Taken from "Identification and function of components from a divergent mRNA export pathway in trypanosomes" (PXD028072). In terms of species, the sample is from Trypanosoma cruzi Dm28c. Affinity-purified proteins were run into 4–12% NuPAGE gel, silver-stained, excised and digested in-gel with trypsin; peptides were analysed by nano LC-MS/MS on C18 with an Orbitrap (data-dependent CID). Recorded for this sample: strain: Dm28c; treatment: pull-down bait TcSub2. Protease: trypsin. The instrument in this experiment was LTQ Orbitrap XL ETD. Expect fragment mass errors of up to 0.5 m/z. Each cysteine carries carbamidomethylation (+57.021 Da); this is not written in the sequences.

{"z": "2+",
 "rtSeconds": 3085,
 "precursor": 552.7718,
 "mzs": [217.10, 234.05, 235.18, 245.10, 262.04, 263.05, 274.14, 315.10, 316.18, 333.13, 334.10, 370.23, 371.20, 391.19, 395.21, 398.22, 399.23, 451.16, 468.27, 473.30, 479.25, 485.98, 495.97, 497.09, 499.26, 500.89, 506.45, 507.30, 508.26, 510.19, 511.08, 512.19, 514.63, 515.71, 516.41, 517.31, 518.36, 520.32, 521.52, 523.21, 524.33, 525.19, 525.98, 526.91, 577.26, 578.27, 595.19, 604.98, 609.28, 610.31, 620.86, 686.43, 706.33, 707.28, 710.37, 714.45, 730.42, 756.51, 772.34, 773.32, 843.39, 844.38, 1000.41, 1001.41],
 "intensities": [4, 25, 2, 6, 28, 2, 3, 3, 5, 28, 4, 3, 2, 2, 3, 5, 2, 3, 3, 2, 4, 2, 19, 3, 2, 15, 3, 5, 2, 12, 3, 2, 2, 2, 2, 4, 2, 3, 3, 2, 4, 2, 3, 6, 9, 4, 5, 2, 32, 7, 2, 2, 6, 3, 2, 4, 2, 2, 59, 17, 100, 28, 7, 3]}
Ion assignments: y3+ 395.21; y4+ 510.19; y5+ 609.28; y6+ 772.34; y7+ 843.39; b2+ 262.04; b3+ 333.13; b5+ 595.19; b2-NH3+ 245.10; b3-H2O+ 315.10; b3-NH3+ 316.18; b5-H2O+ 577.26; a2+ 234.05; y8++ or b4+ 495.97; y4+ M+1 511.08; y5+ M+1 610.31; y6+ M+1 773.32; y7+ M+1 844.38
Shortlist:
1. NFAYVDFTK	almost certain
PTMs: none; Calculated mass: 1103.5288 Da; Error: +0.3 ppm; Bonds covered: 5 of 8; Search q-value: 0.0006